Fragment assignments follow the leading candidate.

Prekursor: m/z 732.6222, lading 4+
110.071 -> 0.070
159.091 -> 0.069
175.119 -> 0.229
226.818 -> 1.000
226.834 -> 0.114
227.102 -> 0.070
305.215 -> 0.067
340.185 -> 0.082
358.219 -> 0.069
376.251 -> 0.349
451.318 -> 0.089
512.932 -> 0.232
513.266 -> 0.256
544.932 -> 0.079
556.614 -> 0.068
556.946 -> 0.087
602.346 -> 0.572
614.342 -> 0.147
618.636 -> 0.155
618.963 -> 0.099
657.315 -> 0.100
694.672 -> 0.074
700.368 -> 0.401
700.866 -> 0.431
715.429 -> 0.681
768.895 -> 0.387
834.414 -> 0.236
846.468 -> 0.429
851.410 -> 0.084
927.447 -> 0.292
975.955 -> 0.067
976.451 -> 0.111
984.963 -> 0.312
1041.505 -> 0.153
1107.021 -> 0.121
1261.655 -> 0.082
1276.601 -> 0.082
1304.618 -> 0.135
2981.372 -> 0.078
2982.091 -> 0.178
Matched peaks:
175.119,y1
614.342,y11^2
700.368,y13^2
768.895,y14^2
512.932,y14^3
834.414,y15^2
556.614,y15^3
927.447,y17^2
618.636,y17^3
984.963,y18^2
1041.505,y19^2
694.672,y19^3
1107.021,y20^2
1276.601,y23^2
851.410,y23^3
376.251,b1
602.346,b3
715.429,b4
846.468,b5
975.955,y18-18^2
976.451,y18-17^2
227.102,int PE
340.185,int PEL
110.071,H immonium
305.215,tag ion
513.266,y14^3 M+1
556.946,y15^3 M+1
700.866,y13^2 M+1
Proposed peptide: (tmtpro)-APELMIDGEMHGDAALVEAIRNDR
Reliability: highly likely, 90%
Modifications: a TMTpro tag on the N-terminus
Precursor mass error: -0.2 ppm
Share of listed intensity explained: 75%
Bonds covered: 11 of 23
Residues whose order the peaks leave open: P2-E3, G8-E9, G12-D13, A14-D23

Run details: The protease here was trypsin. The measurements were made on Orbitrap Fusion Lumos.